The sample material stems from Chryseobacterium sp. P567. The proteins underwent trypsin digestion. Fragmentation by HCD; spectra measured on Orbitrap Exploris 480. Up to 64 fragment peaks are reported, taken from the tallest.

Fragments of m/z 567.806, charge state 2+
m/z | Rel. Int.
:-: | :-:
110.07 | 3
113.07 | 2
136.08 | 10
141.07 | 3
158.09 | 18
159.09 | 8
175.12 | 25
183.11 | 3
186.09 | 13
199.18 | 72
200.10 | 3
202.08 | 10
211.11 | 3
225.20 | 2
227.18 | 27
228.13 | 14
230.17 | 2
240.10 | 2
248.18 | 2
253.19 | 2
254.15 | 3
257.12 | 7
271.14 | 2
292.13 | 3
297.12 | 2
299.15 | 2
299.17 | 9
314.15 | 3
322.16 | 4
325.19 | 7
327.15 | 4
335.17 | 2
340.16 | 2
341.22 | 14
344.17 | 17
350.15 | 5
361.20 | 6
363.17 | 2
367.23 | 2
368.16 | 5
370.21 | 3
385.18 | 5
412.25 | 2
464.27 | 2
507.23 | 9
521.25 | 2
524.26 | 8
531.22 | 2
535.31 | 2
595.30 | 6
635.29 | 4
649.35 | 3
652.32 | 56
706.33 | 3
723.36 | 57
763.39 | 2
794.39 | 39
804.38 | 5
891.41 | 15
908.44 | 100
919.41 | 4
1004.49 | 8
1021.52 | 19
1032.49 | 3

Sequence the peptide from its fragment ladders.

The neutral mass of the precursor (m/z 567.806, 2+) is 1133.597 Da.

y series read C-terminus first; origin at water plus a proton (19.018):
y1 175.12: +156.10 = R
y2 361.20: +186.08 = W
y3 524.26: +163.06 = Y
y4 595.30: +71.04 = A
y5 652.32: +57.02 = G
y6 723.36: +71.04 = A
y7 794.39: +71.03 = A
y8 908.44: +114.05 = N
y9 1021.52: +113.08 = L/I
Step from the last y ion to MH+: 113.08 = L/I

b ladder as read from the N-terminus, with a proton (1.007) as the base:
b2 227.18: +226.17 = possibly L/I + L/I
b3 341.22: +114.04 = N
b4 412.25: +71.03 = A

Record: peptide ILNAAGAYWR, matched; mass 1133.598 Da, calculated. Note that the steps do not separate L from I.

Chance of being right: 99%
Peak labels: 136.08 -> immonium Y | 158.09 -> y1-NH3 | 159.09 -> immonium W | 175.12 -> y1 | 186.09 -> internal NA | 199.18 -> a2 | 200.10 -> internal AAG | 227.18 -> b2 | 228.13 -> internal LN | 257.12 -> internal NAA | 271.14 -> internal AAGA | 292.13 -> internal GAY | 299.17 -> internal LNA | 314.15 -> internal NAAG | 322.16 -> internal YW-CO | 341.22 -> b3 | 344.17 -> y2-NH3 | 350.15 -> internal YW | 361.20 -> y2 | 363.17 -> internal AGAY | 370.21 -> internal LNAA | 412.25 -> b4 | 507.23 -> y3-NH3 | 524.26 -> y3 | 595.30 -> y4 | 635.29 -> y5-NH3 | 652.32 -> y5 | 706.33 -> y6-NH3 | 723.36 -> y6 | 794.39 -> y7 | 891.41 -> y8-NH3 | 908.44 -> y8 | 1004.49 -> y9-NH3 | 1021.52 -> y9